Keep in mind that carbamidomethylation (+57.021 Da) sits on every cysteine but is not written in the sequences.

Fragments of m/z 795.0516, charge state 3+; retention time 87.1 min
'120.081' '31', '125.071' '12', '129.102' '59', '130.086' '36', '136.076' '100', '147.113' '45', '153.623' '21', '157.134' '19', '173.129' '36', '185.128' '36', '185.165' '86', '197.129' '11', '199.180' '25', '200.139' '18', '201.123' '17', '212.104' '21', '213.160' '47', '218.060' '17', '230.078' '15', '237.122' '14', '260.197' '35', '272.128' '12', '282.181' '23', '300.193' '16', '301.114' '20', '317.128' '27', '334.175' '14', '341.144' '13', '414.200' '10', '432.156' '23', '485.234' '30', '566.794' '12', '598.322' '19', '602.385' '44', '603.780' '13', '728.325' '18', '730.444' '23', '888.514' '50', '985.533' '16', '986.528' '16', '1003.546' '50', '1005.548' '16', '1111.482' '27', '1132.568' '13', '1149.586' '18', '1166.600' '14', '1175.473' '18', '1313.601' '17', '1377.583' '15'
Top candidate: IAADNICGVDSTYDGTQGTAIIK
Confidence in the match: probable, 90%
Also possible: none close
Precursor mass error: -1.8 ppm
Intensity explained: 56%
Bonds covered: 10 of 22
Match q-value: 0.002
Peak assignments: imm. Y 136.08 | y1-H2O 129.10 | y9 888.51 | y10 1003.55 | y1 147.11 | y6 602.39 | b2 185.13 | y1-NH3 130.09 | y2 260.20 | b5 485.23 | internal-CGV 317.13 | internal-CGVD 432.16 | y7 730.44 | internal-ADN 301.11 | b6 598.32 | a2 157.13 | y11-NH3 1149.59 | internal-CG 218.06 | y10-H2O 13C 986.53 | y10-H2O 985.53 | internal-DN 230.08 | y11 1166.60 | internal-ADNI 414.20

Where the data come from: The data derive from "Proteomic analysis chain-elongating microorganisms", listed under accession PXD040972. Experimental condition: organism: Clostridium kluyveri-dominated enrichment culture; material: cell pellet; medium: mineral medium. enzyme=trypsin. Spectra were acquired by HCD fragmentation; the instrument was Q Exactive.